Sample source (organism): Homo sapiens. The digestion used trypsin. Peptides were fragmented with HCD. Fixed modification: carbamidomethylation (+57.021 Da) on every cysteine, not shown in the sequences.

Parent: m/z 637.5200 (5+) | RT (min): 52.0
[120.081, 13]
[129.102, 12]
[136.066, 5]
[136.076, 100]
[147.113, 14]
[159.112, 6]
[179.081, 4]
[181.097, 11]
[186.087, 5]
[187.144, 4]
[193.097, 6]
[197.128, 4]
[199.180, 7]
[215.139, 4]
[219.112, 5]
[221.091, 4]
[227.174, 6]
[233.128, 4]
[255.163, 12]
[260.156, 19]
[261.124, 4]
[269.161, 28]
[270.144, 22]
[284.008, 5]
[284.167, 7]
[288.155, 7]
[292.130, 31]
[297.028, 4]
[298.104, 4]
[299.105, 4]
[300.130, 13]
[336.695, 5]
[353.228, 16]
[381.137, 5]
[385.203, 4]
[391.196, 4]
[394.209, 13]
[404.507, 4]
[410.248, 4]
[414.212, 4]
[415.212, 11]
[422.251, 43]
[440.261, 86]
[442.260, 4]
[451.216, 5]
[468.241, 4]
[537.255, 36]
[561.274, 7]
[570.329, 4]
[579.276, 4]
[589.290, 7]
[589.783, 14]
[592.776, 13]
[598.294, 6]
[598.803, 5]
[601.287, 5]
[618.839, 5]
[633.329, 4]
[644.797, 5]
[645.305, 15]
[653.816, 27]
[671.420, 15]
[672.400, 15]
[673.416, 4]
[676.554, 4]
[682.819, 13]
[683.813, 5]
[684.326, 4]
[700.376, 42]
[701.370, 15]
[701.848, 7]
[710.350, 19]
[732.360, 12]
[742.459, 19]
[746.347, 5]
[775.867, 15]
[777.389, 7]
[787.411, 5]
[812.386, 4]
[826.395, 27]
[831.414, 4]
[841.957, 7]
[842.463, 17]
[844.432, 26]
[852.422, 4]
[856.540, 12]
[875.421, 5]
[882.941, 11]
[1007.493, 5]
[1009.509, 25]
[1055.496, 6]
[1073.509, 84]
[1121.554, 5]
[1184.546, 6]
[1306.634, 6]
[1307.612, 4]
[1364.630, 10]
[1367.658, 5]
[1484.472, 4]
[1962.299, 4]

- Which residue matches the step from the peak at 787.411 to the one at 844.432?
  A residue mass of 57.021, that of glycine (G), matches the observed gap of 57.021.

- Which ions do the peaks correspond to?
  147.113: y1+ +K | 284.167: y2+ +H | 415.212: y3+ +M | 875.421: y7+ | 1073.509: y9+ +PT | 537.255: y9++ | 601.287: y10++ +Q | 1364.630: y11+ +Y | 682.819: y11++ | 732.360: y12++ +V | 775.867: y13++ +S | 826.395: y14++ +T | 882.941: y15++ +L | 353.228: b3+ +RPV | 440.261: b4+ +S | 269.161: b5++ +P | 700.376: b6+ +Y | 787.411: b7+ +S | 394.209: b7++ | 844.432: b8+ +G | 1007.493: b9+ +Y | 561.274: b10++ +N | 589.783: b11++ +G | 653.816: b12++ +Q | 710.350: b13++ +L | 129.102: y1-H2O+ | 1009.509: y9-CH4SO+ | 1055.496: y9-H2O+ | 1184.546: y10-NH3+ | 592.776: y10-NH3++ | 422.251: b4-H2O+ | 260.156: b5-H2O++ | 385.203: b7-H2O++ | 645.305: b12-NH3++ | 701.848: b13-NH3++ | 852.422: b16-NH3++ | 186.087: int(GQ) | 187.144: int(LT-CO) | 193.097: int(GY-CO) | 197.128: int(PV) | 199.180: int(LL-CO) | 215.139: int(LT) | 221.091: int(GY) | 227.174: int(LL) | 233.128: int(PY-CO) | 261.124: int(PY) | 270.144: int(TSV-H2O) | 288.155: int(TSV) | 292.130: int(YQ) | 300.130: int(NGQ) | 391.196: int(VYQ) | 451.216: int(TSVY) | 136.076: imm Y

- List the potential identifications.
  * RPVSPYSGYNGQLLTSVYQPTEM(ox)ALMHK - 85%

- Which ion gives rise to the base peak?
  It is imm Y at m/z 136.076: the immonium ion of tyrosine.